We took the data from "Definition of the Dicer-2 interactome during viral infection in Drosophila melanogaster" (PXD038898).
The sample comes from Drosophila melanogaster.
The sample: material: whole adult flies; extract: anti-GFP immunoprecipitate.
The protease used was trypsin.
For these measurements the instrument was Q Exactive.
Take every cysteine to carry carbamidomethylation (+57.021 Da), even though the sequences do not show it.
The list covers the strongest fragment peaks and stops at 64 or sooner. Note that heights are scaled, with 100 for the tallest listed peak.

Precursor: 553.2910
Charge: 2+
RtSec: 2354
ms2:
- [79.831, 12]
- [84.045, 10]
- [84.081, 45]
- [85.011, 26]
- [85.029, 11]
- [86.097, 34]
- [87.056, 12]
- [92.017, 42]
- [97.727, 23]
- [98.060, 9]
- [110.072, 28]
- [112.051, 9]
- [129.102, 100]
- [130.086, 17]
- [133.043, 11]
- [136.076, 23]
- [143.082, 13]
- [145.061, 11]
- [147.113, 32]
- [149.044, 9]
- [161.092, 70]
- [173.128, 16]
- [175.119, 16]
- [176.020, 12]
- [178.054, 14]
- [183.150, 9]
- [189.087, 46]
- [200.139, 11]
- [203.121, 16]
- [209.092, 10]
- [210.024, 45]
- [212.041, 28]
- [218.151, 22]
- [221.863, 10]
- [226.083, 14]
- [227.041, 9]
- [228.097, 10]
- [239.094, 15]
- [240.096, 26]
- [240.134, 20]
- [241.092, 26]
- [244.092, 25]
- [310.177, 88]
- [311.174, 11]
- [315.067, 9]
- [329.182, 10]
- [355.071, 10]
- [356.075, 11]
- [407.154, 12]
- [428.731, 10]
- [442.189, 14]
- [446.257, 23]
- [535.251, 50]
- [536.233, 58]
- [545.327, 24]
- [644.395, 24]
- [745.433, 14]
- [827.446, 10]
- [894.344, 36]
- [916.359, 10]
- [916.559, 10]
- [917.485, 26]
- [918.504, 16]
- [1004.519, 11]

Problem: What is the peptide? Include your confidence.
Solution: TSGDTVVVEAK
Match confidence: 99%

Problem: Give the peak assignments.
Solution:
y1: 147.11
y2: 218.15
y4: 446.26
y5: 545.33
y6: 644.40
y7: 745.43
y9: 917.49
y10: 1004.52
b2: 189.09
y1-H2O: 129.10
y1-NH3: 130.09
y2-H2O: 200.14
y3-H2O: 329.18
b3-H2O: 228.10
a2: 161.09
imm E-H2O: 84.05
imm K-NH3: 84.08

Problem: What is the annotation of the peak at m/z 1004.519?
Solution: The peak at m/z 1004.519 is y10: the last 10 residues (SGDTVVVEAK), charge 1+.